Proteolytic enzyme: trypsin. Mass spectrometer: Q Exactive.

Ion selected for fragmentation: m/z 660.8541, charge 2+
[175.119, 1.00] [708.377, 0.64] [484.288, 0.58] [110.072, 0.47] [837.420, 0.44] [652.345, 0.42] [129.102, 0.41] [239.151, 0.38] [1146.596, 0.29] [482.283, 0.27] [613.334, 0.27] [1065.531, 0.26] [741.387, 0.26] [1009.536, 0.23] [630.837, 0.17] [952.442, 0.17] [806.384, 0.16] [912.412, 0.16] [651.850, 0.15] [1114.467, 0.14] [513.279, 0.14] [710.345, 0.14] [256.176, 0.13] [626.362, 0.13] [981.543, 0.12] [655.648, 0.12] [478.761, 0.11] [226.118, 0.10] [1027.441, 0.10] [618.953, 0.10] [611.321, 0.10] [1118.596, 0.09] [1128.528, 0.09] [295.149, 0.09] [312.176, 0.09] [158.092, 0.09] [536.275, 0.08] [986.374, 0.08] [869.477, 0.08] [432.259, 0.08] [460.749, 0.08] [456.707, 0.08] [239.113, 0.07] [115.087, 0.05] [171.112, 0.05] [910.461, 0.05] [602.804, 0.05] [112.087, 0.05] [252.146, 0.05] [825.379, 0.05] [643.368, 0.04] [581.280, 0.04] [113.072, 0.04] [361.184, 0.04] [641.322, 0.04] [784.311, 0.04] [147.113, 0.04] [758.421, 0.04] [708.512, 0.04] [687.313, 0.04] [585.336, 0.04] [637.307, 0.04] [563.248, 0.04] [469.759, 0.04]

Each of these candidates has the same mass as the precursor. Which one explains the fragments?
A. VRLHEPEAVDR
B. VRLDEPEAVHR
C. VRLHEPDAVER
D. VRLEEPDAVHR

B - VRLDEPEAVHR. Matching the b and y ions to the spectrum gives 7 for A, 14 for B, 7 for C and 10 for D.

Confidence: 99%
Explained peaks: 110.07 is imm. H, 112.09 is imm. R-NH3, 158.09 is y1-NH3, 171.11 is internal AV, 175.12 is y1, 239.15 is b2-NH3, 256.18 is b2, 295.15 is y2-NH3, 312.18 is y2, 482.28 is y4, 484.29 is b4, 585.34 is a5, 602.80 is y10-NH3(2+), 611.32 is y5, 613.33 is b5, 651.85 is precursor-H2O(2+), 652.35 is precursor-NH3(2+), 708.38 is y6, 837.42 is y7, 910.46 is b8, 952.44 is y8, 1009.54 is b9, 1065.53 is y9, 1118.60 is a10, 1146.60 is b10